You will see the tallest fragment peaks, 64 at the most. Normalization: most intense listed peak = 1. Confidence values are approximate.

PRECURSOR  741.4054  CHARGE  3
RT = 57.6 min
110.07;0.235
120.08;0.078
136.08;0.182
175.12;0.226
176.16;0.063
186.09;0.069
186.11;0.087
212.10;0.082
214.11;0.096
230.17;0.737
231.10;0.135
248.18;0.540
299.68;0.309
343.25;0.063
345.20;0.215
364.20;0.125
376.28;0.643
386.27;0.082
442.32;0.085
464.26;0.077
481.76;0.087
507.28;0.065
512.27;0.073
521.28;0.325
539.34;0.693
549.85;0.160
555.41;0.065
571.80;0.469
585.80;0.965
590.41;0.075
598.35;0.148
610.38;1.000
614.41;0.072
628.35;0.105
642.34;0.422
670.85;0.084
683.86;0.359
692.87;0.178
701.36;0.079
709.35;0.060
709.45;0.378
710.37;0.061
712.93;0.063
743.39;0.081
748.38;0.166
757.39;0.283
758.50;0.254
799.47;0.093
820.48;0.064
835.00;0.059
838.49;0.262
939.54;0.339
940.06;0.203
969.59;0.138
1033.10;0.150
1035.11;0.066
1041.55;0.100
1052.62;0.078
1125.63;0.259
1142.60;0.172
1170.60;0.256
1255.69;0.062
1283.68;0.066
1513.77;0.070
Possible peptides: {"[TMT6plex]-RPDEVTNELTEVAYK[TMT6plex]": "high, 99%"}
Theoretical neutral mass: 2221.1996 Da; Error: -2.4 ppm; Bond coverage: 12 of 14
What each peak is:
136.08: Imm-Y
230.17: cleaved tag
231.10: int(TE)
299.68: b3^2+
364.20: b4^2+
376.28: y1
386.27: b1
464.26: b6^2+
512.27: b7-18^2+
521.28: b7^2+
539.34: y2
585.80: b8^2+
598.35: b3
610.38: y3
642.34: b9^2+
683.86: b10-18^2+
692.87: b10^2+
709.45: y4
710.37: b4-17
748.38: b11-18^2+
757.39: b11^2+
820.48: y5-18
838.49: y5
939.54: y6
1041.55: b7
1052.62: y7
1142.60: a8
1170.60: b8
1255.69: a9
1283.68: b9
1513.77: b11

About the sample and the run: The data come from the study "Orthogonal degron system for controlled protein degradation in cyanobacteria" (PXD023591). Sample organism: Synechococcus elongatus PCC 7942 = FACHB-805. Sample details: strain: PCC 7942; method: TMT labelling, nanoLC-MS/MS Q Exactive HF-X, HCD DDA; mixed conditions: uninduced, 2 h induced, 4 h induced degron system (3 replicates each). The digesting enzyme was trypsin.